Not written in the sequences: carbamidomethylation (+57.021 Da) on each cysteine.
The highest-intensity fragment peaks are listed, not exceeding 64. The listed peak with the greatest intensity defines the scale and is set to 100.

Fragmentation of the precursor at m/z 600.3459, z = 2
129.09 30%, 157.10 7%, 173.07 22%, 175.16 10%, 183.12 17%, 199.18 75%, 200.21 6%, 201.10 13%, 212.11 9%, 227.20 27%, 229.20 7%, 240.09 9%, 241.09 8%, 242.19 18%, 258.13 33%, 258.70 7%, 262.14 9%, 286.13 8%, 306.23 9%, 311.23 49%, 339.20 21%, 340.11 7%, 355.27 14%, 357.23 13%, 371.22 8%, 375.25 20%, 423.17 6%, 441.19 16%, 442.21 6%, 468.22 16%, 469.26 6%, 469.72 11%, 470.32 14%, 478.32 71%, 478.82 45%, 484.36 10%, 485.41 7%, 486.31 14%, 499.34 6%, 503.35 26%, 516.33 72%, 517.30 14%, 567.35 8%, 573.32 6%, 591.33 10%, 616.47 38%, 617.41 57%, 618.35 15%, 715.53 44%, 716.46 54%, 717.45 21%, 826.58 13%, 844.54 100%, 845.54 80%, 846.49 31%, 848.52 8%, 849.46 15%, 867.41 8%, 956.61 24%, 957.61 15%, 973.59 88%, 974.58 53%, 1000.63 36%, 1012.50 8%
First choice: IIQEVTPIMR (0.99)
PTMs: none
Molecular formula: C53H94N14O15S
Precursor error: +2.4 ppm
Share of listed intensity explained: 43%
Bonds covered: 7 of 9
Protein: Short-chain dehydrogenase/reductase SDR (Nmar_1321, A9A2H8)
Residues: 117-126
Organism: Nitrosopumilus maritimus
Neutral mass: 1198.677 Da
Labelled peaks:
175.16  y1 +R
306.23  y2 +M
516.33  y4 +PI
617.41  y5 +T
716.46  y6 +V
845.54  y7 +E
423.17  y7 2+
973.59  y8 +Q
227.20  b2 +II
355.27  b3 +Q
484.36  b4 +E
157.10  y1-H2O
499.34  y4-NH3
199.18  a2
591.33  prec-H2O 2+
517.30  y4 M+1
618.35  y5 M+1
717.45  y6 M+1
846.49  y7 M+1
974.58  y8 M+1

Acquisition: The sample was taken from Nitrosopumilus maritimus SCM1. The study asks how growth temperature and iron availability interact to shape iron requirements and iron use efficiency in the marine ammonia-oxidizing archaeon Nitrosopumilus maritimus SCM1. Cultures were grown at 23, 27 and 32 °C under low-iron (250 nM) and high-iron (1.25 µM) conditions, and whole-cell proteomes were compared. Sample conditions: strain: SCM1; material: whole cells; medium: trace metal clean medium with 1 mM ammonia. The sample was digested using trypsin. Note that the instrument was Orbitrap Fusion. Expect fragment mass errors of up to 0.5 m/z.